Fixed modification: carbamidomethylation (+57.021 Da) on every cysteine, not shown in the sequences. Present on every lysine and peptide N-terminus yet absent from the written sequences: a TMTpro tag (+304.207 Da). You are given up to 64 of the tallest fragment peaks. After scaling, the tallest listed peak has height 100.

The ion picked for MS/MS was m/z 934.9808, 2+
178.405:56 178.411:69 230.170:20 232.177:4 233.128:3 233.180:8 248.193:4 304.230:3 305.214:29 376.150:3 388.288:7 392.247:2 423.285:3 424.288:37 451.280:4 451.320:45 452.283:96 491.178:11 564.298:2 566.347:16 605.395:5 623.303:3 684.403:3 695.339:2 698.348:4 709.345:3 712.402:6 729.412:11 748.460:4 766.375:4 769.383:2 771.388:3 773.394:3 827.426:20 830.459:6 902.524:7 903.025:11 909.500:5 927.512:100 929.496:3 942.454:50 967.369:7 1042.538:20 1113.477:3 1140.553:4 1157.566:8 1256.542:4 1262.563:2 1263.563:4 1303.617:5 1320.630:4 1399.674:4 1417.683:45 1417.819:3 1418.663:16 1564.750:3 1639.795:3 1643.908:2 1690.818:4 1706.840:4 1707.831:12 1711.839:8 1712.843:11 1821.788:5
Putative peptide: FPYDDPTYDK
Match confidence: almost certain
Modified residues: only the fixed ones; Protein: Protein LTO1 homolog (LTO1, Q8WV07); Location: 92-101; Species: Homo sapiens; Precursor neutral mass: 1867.947 Da
Identified fragments: 451.320 -> y1 +K | 566.347 -> y2 +D | 729.412 -> y3 +Y | 830.459 -> y4 +T | 927.512 -> y5 +P | 1042.538 -> y6 +D | 1157.566 -> y7 +D | 1320.630 -> y8 +Y | 1417.683 -> y9 +P | 709.345 -> y9++ | 452.283 -> b1 +F | 712.402 -> b3 +PY | 827.426 -> b4 +D | 942.454 -> b5 +D | 1140.553 -> b7 +PT | 1303.617 -> b8 +Y | 909.500 -> y5-H2O | 1399.674 -> y9-H2O | 424.288 -> a1 | 684.403 -> a3 | 376.150 -> int PYD | 491.178 -> int PYDD | 305.214 -> whole tag

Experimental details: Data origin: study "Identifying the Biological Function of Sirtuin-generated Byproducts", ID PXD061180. Taxon: Homo sapiens. HCT116 NP-40 lysates treated 30 min with 1 mM metabolite or water, heated 48-58 °C, soluble fraction pooled, SP3 trypsin/LysC digestion, TMTpro labelling, basic RP fractionation (12 fractions), nanoLC-MS/MS on Orbitrap Fusion Lumos, HCD MS2. Sample details: strain: HCT116; material: cell lysate; extract: soluble fraction after 48-58 °C heat gradient; multiplexed treatments: water control, O-acetyl-ADP-ribose, ADP-ribose, nicotinamide, NAD, AMP (1 mM each). Peptides were produced with trypsin as the protease. MS2 spectra: HCD, acquired on Orbitrap Fusion Lumos.